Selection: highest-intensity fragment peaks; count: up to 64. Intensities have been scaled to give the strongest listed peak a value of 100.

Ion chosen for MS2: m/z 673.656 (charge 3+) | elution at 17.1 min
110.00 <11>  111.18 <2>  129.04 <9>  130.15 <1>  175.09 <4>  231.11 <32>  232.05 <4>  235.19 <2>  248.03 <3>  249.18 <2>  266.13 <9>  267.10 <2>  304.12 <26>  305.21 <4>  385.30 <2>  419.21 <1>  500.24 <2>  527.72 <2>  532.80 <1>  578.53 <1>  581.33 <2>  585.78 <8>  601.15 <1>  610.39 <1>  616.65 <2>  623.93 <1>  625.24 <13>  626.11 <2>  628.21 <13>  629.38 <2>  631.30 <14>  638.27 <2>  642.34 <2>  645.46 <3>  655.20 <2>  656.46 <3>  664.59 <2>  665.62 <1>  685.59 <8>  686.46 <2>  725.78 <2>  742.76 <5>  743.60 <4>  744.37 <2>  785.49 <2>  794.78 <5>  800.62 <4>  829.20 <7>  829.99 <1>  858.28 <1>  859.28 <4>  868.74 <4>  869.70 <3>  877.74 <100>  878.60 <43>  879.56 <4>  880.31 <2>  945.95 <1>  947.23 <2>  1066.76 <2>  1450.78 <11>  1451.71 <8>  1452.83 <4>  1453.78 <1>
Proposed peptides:
1. KHPGDDDTAPARLPEDER	99%
Modified residues: none
Molecular formula: C83H131N27O32
Theoretical neutral mass: 2017.9453 Da
Protein's organism: Toxoplasma gondii
Measured neutral mass: 2017.946 Da
Residues the ladder does not order: K1-H2, G4-D5, D7-T8, A9-L13, P14-D16
Ions assigned: imm(H) at 110.00, y1 at 175.09, b2-H2O at 248.03, b2 at 266.13, y2 at 304.12, y10^3 at 385.30, y17-H2O^3 at 625.24, y5-NH3 or y11^2 at 628.21, b12^2 or y17^3 at 631.30, y5 at 645.46, y12^2 at 685.59, y13^2 at 742.76, y15^2 at 829.20, y16^2 at 877.74

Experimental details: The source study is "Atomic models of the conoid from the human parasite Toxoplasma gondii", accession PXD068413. Taxonomy: Toxoplasma gondii. The proteins had been digested by trypsin. The data come from Orbitrap Eclipse. Fragment m/z values are accurate only to about 0.5.